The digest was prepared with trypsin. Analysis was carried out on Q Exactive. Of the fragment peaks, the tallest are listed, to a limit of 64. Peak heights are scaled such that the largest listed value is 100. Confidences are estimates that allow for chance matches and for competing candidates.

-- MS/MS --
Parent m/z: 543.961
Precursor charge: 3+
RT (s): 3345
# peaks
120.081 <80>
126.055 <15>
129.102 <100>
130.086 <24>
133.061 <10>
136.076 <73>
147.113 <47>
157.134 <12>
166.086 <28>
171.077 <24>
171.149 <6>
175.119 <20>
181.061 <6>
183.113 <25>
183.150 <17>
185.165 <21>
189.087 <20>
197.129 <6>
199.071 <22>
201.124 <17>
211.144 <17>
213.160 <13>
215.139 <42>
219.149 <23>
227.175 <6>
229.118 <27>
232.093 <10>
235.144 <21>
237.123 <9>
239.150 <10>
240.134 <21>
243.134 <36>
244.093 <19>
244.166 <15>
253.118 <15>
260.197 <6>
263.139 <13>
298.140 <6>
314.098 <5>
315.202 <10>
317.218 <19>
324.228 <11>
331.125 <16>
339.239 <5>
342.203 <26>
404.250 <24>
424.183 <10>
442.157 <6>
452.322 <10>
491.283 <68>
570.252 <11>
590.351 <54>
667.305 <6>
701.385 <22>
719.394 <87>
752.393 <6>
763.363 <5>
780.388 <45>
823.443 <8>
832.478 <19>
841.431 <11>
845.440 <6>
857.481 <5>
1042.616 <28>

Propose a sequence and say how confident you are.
{"ESDQKPLIEVSSGLK": "99%"}

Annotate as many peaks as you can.
147.113,y1
260.197,y2
317.218,y3
404.250,y4
491.283,y5
590.351,y6
719.394,y7
832.478,y8
1042.616,y10
129.102,y1-H2O
130.086,y1-NH3
701.385,y7-H2O
199.071,b2-H2O
314.098,b3-H2O
442.157,b4-H2O
570.252,b5-H2O
667.305,b6-H2O
780.388,b7-H2O
189.087,a2
232.093,internal-SSG
324.228,internal-PLI
331.125,internal-SDQ
339.239,internal-KPL
342.203,internal-IEV
452.322,internal-KPLI

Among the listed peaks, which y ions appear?
y1, y2, y3, y4, y5, y6, y7, y8 and y10.